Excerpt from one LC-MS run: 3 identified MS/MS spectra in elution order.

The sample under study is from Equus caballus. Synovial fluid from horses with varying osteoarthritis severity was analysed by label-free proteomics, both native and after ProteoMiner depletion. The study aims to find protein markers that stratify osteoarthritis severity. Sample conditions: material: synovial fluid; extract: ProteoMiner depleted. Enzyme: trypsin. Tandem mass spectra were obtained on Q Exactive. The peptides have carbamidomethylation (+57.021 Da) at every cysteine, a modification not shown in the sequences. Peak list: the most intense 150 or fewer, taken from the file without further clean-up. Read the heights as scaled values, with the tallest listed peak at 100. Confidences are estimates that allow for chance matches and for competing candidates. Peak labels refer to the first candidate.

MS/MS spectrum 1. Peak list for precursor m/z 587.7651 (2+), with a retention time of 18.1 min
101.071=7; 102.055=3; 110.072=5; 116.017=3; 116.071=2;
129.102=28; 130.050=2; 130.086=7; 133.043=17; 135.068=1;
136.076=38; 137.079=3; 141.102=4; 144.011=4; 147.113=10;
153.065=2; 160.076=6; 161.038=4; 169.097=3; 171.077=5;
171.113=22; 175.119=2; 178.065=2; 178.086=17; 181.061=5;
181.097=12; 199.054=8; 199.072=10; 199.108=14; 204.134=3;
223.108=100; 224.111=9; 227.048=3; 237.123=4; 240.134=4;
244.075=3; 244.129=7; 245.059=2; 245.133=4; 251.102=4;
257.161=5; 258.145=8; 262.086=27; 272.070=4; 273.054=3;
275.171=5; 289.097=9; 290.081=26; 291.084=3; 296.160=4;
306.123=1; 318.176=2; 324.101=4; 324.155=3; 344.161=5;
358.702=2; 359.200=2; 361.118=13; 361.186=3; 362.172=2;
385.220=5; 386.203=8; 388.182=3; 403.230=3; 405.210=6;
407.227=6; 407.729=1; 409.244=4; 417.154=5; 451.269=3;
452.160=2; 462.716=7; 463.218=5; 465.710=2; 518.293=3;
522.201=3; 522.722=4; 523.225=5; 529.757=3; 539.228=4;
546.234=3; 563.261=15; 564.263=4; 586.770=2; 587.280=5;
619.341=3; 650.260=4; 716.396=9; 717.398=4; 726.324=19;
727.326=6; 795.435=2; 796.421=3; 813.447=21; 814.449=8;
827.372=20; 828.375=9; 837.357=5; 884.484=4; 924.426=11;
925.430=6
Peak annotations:
147.113  y1
275.171  y2
403.230  y3
563.261  y4
726.324  y5
827.372  y6
924.426  y7
462.716  y7++
251.102  b2
129.102  y1-H2O
130.086  y1-NH3
257.161  y2-H2O
258.145  y2-NH3
385.220  y3-H2O
386.203  y3-NH3
546.234  y4-NH3
223.108  a2
344.161  internal-YPT-H2O
362.172  internal-YPT
417.154  internal-CQQ
452.160  internal-YCQ
522.201  internal-PTYC
650.260  internal-PTYCQ
101.071  immonium Q
133.043  immonium C(cam)
136.076  immonium Y
137.079  immonium Y 13C
224.111  a2 13C
463.218  y7++ 13C
564.263  y4 13C
727.326  y5 13C
828.375  y6 13C
925.430  y7 13C
Top hit: SYPTYCQQK (confident)
Error: +2.7 ppm
Intensity explained: 50%
Protein match: Complement factor I (CFI, A0A9L0RE17)
Location: 141-149
Protein's organism: Equus caballus
Residues the ladder does not order: S1-Y2
Probable second peptide in the scan: CEAPPTISNGK (2+), giving y2 204.134, b2 290.081, y3 318.176, b3 361.118, y4 405.210, y5 518.293, y6 619.341, y7 716.396, y8 813.447, y9 884.484

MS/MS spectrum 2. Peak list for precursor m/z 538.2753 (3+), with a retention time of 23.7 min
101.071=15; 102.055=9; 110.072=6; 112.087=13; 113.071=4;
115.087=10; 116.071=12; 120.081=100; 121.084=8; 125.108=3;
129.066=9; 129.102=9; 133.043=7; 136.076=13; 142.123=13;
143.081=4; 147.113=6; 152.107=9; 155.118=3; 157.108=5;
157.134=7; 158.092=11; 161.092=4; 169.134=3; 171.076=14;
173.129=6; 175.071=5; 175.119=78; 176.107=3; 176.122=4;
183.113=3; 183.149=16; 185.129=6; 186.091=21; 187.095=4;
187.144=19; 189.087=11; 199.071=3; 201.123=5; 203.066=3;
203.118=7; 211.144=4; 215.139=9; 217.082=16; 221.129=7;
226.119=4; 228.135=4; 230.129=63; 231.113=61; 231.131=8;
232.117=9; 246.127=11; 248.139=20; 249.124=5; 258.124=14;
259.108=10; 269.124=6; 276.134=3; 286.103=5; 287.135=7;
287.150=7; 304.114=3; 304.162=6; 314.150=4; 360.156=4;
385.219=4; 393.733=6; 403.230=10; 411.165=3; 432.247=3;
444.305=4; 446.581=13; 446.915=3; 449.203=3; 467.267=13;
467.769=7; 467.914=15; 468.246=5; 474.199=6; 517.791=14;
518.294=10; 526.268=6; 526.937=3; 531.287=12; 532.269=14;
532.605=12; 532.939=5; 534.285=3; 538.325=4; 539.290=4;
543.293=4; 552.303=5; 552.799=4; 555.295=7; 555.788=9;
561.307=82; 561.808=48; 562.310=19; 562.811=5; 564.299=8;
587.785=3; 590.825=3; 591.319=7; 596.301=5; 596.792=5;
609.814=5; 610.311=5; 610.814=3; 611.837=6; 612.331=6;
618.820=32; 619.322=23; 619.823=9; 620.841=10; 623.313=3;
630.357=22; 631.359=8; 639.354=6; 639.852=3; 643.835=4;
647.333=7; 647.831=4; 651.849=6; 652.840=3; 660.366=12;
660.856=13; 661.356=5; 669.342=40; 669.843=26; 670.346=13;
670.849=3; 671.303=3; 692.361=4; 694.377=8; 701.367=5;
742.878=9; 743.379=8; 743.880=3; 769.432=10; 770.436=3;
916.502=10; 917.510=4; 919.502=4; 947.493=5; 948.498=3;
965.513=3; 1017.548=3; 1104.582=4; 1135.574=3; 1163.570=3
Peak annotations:
175.119  y1
304.162  y2
403.230  y3
531.287  y4
630.357  y5
393.733  y6++
467.267  y7++
517.791  y8++
561.307  y9++
618.820  y10++
669.342  y11++
742.878  y12++
276.134  b2
157.108  y1-H2O
158.092  y1-NH3
287.135  y2-NH3
385.219  y3-H2O
769.432  y6-NH3
916.502  y7-NH3
1017.548  y8-NH3
1104.582  y9-NH3
552.303  y9-H2O++
609.814  y10-H2O++
610.311  y10-NH3++
258.124  b2-H2O
259.108  b2-NH3
360.156  b3-NH3
474.199  b4-H2O
596.792  b10-H2O++
101.071  a1
248.139  a2
532.269  precursor-H2O+++
161.092  internal-ST-CO
171.076  internal-ST-H2O
175.071  internal-DS-CO
189.087  internal-ST
199.071  internal-TD-H2O
203.066  internal-DS
217.082  internal-TD
221.129  internal-FT-CO
228.135  internal-VQ
231.113  internal-FT-H2O
249.124  internal-FT
286.103  internal-TDS-H2O
304.114  internal-TDS
102.055  immonium E
112.087  immonium R-NH3
120.081  immonium F
121.084  immonium F 13C
176.122  y1 13C
232.117  internal-FT-H2O 13C
467.769  y7++ 13C
518.294  y8++ 13C
532.605  precursor-H2O+++ 13C
532.939  precursor-H2O+++ 13C2
561.808  y9++ 13C
562.310  y9++ 13C2
562.811  y9++ 13C3
610.814  y10-NH3++ 13C
619.322  y10++ 13C
619.823  y10++ 13C2
631.359  y5 13C
669.843  y11++ 13C
670.346  y11++ 13C2
670.849  y11++ 13C3
743.379  y12++ 13C
743.880  y12++ 13C2
770.436  y6-NH3 13C
917.510  y7-NH3 13C
Top hit: QFTDSTFRVQVER (confident)
Error: +2.2 ppm
Intensity explained: 63%
Protein match: Ceruloplasmin (CP, F6PQ46)
Location: 786-798
Protein's organism: Equus caballus
Residues the ladder does not order: none

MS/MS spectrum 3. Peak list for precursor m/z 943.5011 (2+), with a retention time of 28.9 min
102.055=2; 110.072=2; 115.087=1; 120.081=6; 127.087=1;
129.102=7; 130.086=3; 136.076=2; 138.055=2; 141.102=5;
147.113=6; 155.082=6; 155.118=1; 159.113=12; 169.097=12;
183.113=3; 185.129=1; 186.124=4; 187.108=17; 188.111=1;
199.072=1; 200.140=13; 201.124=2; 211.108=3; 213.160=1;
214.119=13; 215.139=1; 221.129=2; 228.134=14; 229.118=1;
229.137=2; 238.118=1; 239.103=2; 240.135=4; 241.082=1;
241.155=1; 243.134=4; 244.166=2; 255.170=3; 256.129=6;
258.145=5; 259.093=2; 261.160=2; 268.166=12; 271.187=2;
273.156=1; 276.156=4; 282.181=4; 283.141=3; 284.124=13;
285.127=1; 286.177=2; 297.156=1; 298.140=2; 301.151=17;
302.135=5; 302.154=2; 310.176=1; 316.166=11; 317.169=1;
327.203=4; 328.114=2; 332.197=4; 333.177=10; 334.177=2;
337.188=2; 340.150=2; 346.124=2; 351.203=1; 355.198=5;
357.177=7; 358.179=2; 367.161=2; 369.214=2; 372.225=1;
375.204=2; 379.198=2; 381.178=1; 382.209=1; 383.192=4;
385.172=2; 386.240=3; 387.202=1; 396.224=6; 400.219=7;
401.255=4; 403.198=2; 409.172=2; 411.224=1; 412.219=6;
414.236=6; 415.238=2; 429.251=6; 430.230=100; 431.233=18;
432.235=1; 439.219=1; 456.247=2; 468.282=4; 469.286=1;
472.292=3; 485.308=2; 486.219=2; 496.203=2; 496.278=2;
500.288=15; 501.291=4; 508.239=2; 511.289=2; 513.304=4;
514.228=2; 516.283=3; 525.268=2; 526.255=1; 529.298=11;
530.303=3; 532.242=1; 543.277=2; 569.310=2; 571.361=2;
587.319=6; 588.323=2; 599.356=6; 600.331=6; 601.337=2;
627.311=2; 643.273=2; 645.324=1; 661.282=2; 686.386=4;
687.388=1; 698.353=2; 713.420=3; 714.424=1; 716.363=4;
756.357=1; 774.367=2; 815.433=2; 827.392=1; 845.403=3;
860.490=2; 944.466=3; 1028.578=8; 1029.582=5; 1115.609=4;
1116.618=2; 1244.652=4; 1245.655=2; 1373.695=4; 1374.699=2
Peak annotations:
147.113  y1
276.156  y2
333.177  y3
430.230  y4
529.298  y5
600.331  y6
713.420  y7
860.490  y8
1028.578  y10
1115.609  y11
1244.652  y12
1373.695  y13
187.108  b2
286.177  b3
400.219  b4
513.304  b5
129.102  y1-H2O
130.086  y1-NH3
258.145  y2-H2O
412.219  y4-H2O
511.289  y5-H2O
169.097  b2-H2O
268.166  b3-H2O
382.209  b4-H2O
383.192  b4-NH3
496.278  b5-NH3
159.113  a2
372.225  a4
485.308  a5
127.087  internal-PG-CO
155.082  internal-PG
185.129  internal-LA
186.124  internal-VN-CO
200.140  internal-NL-CO
214.119  internal-VN
215.139  internal-LE-CO
228.134  internal-NL
238.118  internal-SPA-H2O
241.082  internal-EE-H2O
243.134  internal-LE
256.129  internal-SPA
259.093  internal-EE
261.160  internal-FL
283.141  internal-SVN-H2O
284.124  internal-PGE
301.151  internal-SVN
316.166  internal-PAF
327.203  internal-VNL
328.114  internal-EES-H2O
332.197  internal-AFL
346.124  internal-EES
357.177  internal-NLE
385.172  internal-ESPA
403.198  internal-SPAF
414.236  internal-SVNL
429.251  internal-PAFL
456.247  internal-VNLE
486.219  internal-NLEE
500.288  internal-PAFLA
599.356  internal-PAFLAV
102.055  immonium E
120.081  immonium F
188.111  b2 13C
229.137  internal-NL 13C
285.127  internal-PGE 13C
302.154  internal-SVN 13C
317.169  internal-PAF 13C
334.177  y3 13C
358.179  internal-NLE 13C
415.238  internal-SVNL 13C
431.233  y4 13C
432.235  y4 13C2
501.291  internal-PAFLA 13C
530.303  y5 13C
601.337  y6 13C
714.424  y7 13C
1029.582  y10 13C
1116.618  y11 13C
1245.655  y12 13C
1374.699  y13 13C
Top hit: VSVNLEESPAFLAVPGEK (confident)
Error: +2.3 ppm
Intensity explained: 76%
Protein match: Alpha-2-macroglobulin (A2M, F6RI47)
Location: 827-844
Protein's organism: Equus caballus
Residues the ladder does not order: V1-S2, P9-A10